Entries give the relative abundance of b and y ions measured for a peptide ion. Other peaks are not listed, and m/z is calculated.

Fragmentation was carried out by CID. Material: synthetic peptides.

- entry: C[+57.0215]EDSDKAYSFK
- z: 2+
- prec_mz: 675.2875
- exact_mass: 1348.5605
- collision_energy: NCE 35
peak_mz  rel. int.  assignment
290.0805  235  b2+
294.1812  147  y2+
381.2133  382  y3+
405.1075  353  b3+
473.2375  176  y8++
492.1395  59  b4+
530.7509  382  y9++
544.2766  353  y4+
595.2722  176  y10++
602.2348  88  b10++
607.1664  411  b5+
615.3137  470  y5+
735.2614  88  b6+
743.4086  705  y6+
806.2985  147  b7+
858.4356  264  y7+
945.4677  676  y8+
969.3618  441  b8+
1056.3939  206  b9+
1060.4945  999  y9+
1189.5371  29  y10+
1203.4623  441  b10+

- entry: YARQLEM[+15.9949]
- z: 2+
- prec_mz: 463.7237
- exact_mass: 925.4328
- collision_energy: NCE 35
peak_mz  rel. int.  assignment
166.0532  381  y1+
235.1077  127  b2+
295.0958  164  y2+
381.2007  91  b6++
382.1920  54  y6++
391.2088  127  b3+
408.1799  73  y3+
519.2674  91  b4+
536.2385  54  y4+
632.3515  527  b5+
692.3396  327  y5+
761.3940  999  b6+
763.3767  73  y6+

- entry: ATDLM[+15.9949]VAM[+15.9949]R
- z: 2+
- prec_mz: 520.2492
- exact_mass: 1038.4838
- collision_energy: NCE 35
peak_mz  rel. int.  assignment
173.0921  88  b2+
175.1190  118  y1+
288.1190  264  b3+
320.1513  59  y5++
322.1544  323  y2+
376.6933  147  y6++
393.1915  793  y3+
401.2031  206  b4+
434.2068  588  y7++
484.7306  264  y8++
492.2599  735  y4+
548.2385  294  b5+
639.2953  999  y5+
647.3069  382  b6+
718.3440  176  b7+
752.3793  323  y6+
865.3794  176  b8+
867.4063  676  y7+

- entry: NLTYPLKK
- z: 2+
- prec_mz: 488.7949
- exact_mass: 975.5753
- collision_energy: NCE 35
peak_mz  rel. int.  assignment
147.1128  20  y1+
228.1343  250  b2+
275.2078  20  y2+
329.1819  70  b3+
375.2314  40  y6++
431.7735  90  y7++
648.4079  280  y5+
749.4556  999  y6+
830.4771  20  b7+

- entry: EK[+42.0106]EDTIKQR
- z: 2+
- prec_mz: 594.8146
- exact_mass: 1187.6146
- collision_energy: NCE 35
peak_mz  rel. int.  assignment
175.1190  110  y1+
300.1554  230  b2+
303.1775  529  y2+
323.1400  30  b5++
380.7192  120  y6++
429.1980  120  b3+
431.2725  999  y3+
445.2405  210  y7++
507.7588  10  b8++
530.2933  759  y8++
544.3566  400  y4+
645.4042  939  y5+
758.3567  120  b6+
760.4312  699  y6+
886.4517  30  b7+
889.4738  989  y7+
1014.5102  120  b8+
1059.5793  50  y8+

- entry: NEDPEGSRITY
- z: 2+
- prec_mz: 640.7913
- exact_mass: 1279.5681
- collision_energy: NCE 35
peak_mz  rel. int.  assignment
182.0812  10  y1+
244.0928  270  b2+
283.1288  150  y2+
359.1198  290  b3+
396.2129  30  y3+
443.1885  10  b8++
456.1725  10  b4+
461.7351  170  y8++
499.7305  40  b9++
519.2485  170  y9++
550.2543  480  b10++
552.3140  80  y4+
583.7698  40  y10++
585.2151  60  b5+
696.3675  150  y6+
729.2686  50  b7+
825.4101  30  y7+
885.3697  70  b8+
922.4629  999  y8+
998.4537  230  b9+
1037.4899  430  y9+
1099.5015  50  b10+

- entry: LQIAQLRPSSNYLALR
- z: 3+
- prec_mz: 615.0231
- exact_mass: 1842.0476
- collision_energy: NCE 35
peak_mz  rel. int.  assignment
242.1499  180  b2+
355.2340  60  b3+
412.2610  40  b7++
426.2711  20  b4+
472.3242  20  y4+
510.7773  20  y9++
554.3297  20  b5+
588.8278  50  y10++
645.3699  70  y11++
667.4138  20  b6+
709.3992  100  y12++
744.9177  360  y13++
801.4597  999  y14++
823.5148  20  b7+
865.4890  50  y15++
1020.5472  60  y9+

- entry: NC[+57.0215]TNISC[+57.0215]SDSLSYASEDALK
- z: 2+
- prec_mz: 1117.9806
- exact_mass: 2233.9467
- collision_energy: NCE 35
peak_mz  rel. int.  assignment
446.2609  62  y4+
490.1714  62  b4+
575.3035  75  y5+
603.2555  262  b5+
662.3356  225  y6+
690.2875  50  b6+
733.3727  250  y7+
850.3182  75  b7+
873.3986  25  y16++
896.4360  262  y8+
930.4200  37  y17++
937.3502  37  b8+
980.9438  75  y18++
983.4680  562  y9+
1052.3772  162  b9+
1096.5521  200  y10+
1139.4092  25  b10+
1183.5841  262  y11+
1252.4933  112  b11+
1298.6111  212  y12+
1339.5253  62  b12+
1385.6431  262  y13+
1502.5886  87  b13+
1545.6737  250  y14+
1573.6257  125  b14+
1632.7058  999  y15+
1660.6577  37  b15+
1745.7898  112  y16+
1789.7003  37  b16+
1859.8328  112  y17+
1904.7273  37  b17+
1960.8804  100  y18+
1975.7644  25  b18+

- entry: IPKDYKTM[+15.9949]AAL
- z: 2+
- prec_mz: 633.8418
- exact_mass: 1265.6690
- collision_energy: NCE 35
peak_mz  rel. int.  assignment
211.1441  30  b2+
339.2391  40  b3+
373.2158  30  b6++
407.2124  10  y7++
454.2660  90  b4+
497.2573  50  b8++
522.2592  40  y5+
528.7733  529  y9++
532.7759  100  b9++
568.2944  410  b10++
577.2997  999  y10++
617.3293  80  b5+
650.3542  40  y6+
745.4243  40  b6+
813.4175  120  y7+
846.4720  10  b7+
928.4445  170  y8+
993.5074  30  b8+
1056.5394  90  y9+
1153.5922  10  y10+

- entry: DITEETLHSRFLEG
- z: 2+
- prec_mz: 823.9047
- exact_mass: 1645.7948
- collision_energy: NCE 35
peak_mz  rel. int.  assignment
318.1660  10  y3+
330.1660  20  b3+
423.2169  10  y7++
459.2086  30  b4+
465.2344  20  y4+
470.2245  10  b8++
530.2827  20  y9++
588.2512  40  b5+
591.7911  280  b10++
594.8040  50  y10++
621.3355  160  y5+
659.3253  50  y11++
665.3253  320  b11++
689.2988  80  b6+
708.3675  529  y6+
709.8492  300  y12++
721.8674  430  b12++
766.3912  240  y13++
786.3887  999  b13++
802.3829  120  b7+
845.4265  440  y7+
939.4418  210  b8+
958.5105  170  y8+
1026.4739  90  b9+
1059.5582  210  y9+
1182.5750  110  b10+
1188.6007  100  y10+
1317.6433  40  y11+
1329.6433  40  b11+
1418.6910  30  y12+
1442.7274  20  b12+

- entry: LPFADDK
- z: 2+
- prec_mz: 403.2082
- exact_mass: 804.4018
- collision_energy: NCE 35
peak_mz  rel. int.  assignment
147.1128  43  y1+
211.1441  130  b2+
262.1397  586  y2+
298.1397  130  y5++
346.6661  999  y6++
358.2125  87  b3+
377.1667  43  y3+
448.2038  87  y4+
544.2766  608  b5+
595.2722  391  y5+
659.3035  43  b6+
692.3250  326  y6+

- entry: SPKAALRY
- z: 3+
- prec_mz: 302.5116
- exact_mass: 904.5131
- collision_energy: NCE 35
peak_mz  rel. int.  assignment
157.0972  51  b3++
182.0812  119  y1+
185.0921  34  b2+
192.6157  34  b4++
226.1368  237  y3++
228.1343  254  b5++
261.6554  135  y4++
284.6763  85  b6++
297.1739  135  y5++
338.1823  508  y2+
361.2214  186  y6++
362.7269  406  b7++
384.2242  102  b4+
409.7478  999  y7++
451.2664  508  y3+
455.2613  203  b5+
522.3035  51  y4+